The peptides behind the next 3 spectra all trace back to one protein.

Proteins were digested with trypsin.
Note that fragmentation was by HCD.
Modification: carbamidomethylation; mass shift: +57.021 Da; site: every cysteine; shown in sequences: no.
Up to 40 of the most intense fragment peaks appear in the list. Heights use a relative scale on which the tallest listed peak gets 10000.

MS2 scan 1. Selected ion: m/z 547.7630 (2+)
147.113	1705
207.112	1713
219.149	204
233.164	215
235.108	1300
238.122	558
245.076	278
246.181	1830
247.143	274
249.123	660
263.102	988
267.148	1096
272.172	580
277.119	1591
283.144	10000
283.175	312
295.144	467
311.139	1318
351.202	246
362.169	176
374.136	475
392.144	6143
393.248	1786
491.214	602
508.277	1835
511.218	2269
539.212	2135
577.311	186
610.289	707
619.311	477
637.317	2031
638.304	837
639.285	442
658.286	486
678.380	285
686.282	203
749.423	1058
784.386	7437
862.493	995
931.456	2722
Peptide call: YFFEDFVK [0.99]
Peak annotations: 147.11: y1; 246.18: y2; 393.25: y3; 508.28: y4; 637.32: y5; 784.39: y6; 931.46: y7; 311.14: b2; 619.31: y5-H2O; 283.14: a2; 219.15: internal-FV-CO; 235.11: internal-DF-CO; 245.08: internal-ED; 247.14: internal-FV; 249.12: internal-FE-CO; 263.10: internal-DF; 267.15: internal-FF-CO; 277.12: internal-FE; 295.14: internal-FF; 362.17: internal-DFV; 374.14: internal-FED-H2O; 392.14: internal-FED; 491.21: internal-EDFV; 539.21: internal-FFED

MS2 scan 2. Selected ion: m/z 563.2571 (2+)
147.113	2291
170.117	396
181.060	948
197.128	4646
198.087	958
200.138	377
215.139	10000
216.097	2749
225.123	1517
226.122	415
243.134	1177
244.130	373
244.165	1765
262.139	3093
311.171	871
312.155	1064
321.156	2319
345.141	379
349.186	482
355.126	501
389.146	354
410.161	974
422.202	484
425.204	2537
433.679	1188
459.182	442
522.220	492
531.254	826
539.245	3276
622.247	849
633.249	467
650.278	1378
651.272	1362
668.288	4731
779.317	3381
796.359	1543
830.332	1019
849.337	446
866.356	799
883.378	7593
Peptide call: ELSQENYDK [0.99]
Peak annotations: 147.11: y1; 262.14: y2; 425.20: y3; 539.25: y4; 668.29: y5; 883.38: y7; 243.13: b2; 244.13: y2-H2O; 522.22: y4-NH3; 650.28: y5-H2O; 779.32: y6-NH3; 866.36: y7-NH3; 433.68: y7-NH3^2; 225.12: b2-H2O; 312.16: b3-H2O; 215.14: a2; 198.09: internal-SQ-H2O; 216.10: internal-SQ; 345.14: internal-SQE; 459.18: internal-SQEN

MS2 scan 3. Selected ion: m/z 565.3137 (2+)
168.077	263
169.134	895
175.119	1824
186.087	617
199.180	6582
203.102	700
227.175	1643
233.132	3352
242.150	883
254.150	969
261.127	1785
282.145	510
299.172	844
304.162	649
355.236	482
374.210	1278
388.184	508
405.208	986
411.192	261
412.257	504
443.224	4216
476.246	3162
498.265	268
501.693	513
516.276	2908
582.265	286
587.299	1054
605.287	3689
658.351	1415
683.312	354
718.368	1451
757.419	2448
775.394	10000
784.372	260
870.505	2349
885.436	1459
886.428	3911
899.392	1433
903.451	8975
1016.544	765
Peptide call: IIQGIEATER [0.99]
Peak annotations: 175.12: y1; 304.16: y2; 405.21: y3; 476.25: y4; 605.29: y5; 718.37: y6; 775.39: y7; 903.45: y8; 1016.54: y9; 227.18: b2; 355.24: b3; 412.26: b4; 388.18: y3-NH3; 885.44: y8-H2O; 886.43: y8-NH3; 443.22: y8-H2O^2; 199.18: a2; 186.09: internal-QG; 242.15: internal-IQ; 299.17: internal-IQG
Likely interfering peptide: M[+15.9949]IIVAAPSGAGK, charge 2, m/z 565.82; its peaks: 261.13: b2; 374.21: b3; 516.28: y6; 658.35: y8; 757.42: y9; 870.51: y10

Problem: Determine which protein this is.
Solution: Alpha/beta hydrolase (B9G79_02175, A0A1Z3N4Q2, Bdellovibrio bacteriovorus).

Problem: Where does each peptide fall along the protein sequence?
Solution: IIQGIEATER (36-45), YFFEDFVK (148-155), ELSQENYDK (224-232).

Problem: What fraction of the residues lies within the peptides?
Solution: Coverage: 27 of 271 residues, 10%.